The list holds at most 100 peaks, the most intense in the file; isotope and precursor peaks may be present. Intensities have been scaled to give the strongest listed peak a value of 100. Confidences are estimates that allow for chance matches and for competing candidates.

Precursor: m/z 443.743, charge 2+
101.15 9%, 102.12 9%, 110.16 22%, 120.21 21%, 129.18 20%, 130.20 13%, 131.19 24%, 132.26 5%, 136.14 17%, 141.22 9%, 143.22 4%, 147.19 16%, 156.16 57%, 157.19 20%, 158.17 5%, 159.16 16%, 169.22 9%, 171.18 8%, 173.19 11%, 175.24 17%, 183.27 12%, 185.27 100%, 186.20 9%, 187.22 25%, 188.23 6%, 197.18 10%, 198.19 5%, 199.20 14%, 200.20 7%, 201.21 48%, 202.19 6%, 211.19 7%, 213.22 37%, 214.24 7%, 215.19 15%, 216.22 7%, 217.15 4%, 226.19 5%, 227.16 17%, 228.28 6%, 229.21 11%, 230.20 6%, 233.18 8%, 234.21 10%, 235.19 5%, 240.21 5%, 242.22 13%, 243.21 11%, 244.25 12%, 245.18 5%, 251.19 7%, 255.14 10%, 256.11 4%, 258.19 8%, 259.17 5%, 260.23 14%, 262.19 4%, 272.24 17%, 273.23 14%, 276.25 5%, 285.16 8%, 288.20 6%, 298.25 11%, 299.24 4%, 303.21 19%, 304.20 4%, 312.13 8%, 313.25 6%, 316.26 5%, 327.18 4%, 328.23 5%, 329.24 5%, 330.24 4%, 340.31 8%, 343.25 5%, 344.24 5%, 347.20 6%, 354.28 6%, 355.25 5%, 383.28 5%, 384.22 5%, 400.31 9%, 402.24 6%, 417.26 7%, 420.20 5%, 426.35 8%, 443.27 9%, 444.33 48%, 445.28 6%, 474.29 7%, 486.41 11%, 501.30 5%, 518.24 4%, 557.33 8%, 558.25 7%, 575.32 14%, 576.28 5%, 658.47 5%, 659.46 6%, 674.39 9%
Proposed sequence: VLVGTNFH - firm, 99%
Chemical formula: C41H63N11O11
Monoisotopic mass: 885.4709 Da
Explained intensity: 28%
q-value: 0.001
Source protein: Protein disulfide-isomerase (LOC551435, A0A7M7SQD3)
Location: 369-376
Taxon: Apis mellifera
Precursor neutral mass: 885.471 Da
Termini: one end was not made by the enzyme
Residues the ladder does not order: V1-L2
Fragment annotation: 110.16: H immonium | 120.21: F immonium | 156.16: y1 | 185.27: a2 | 213.22: b2 | 285.16: y2-H2O | 303.21: y2 | 312.13: b3 | 417.26: y3 | 518.24: y4 | 557.33: y5-H2O | 575.32: y5 | 576.28: y5 M+1 | 674.39: y6

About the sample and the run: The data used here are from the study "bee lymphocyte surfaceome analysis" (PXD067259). Organism(s): Apis mellifera. Sample conditions: material: hemocytes; extract: cell-surface tryptic shaving peptides. The peptides result from digestion with trypsin. MS2 spectra: HCD, acquired on Orbitrap Exploris 240. MS2 resolution: low (0.5 m/z tolerance).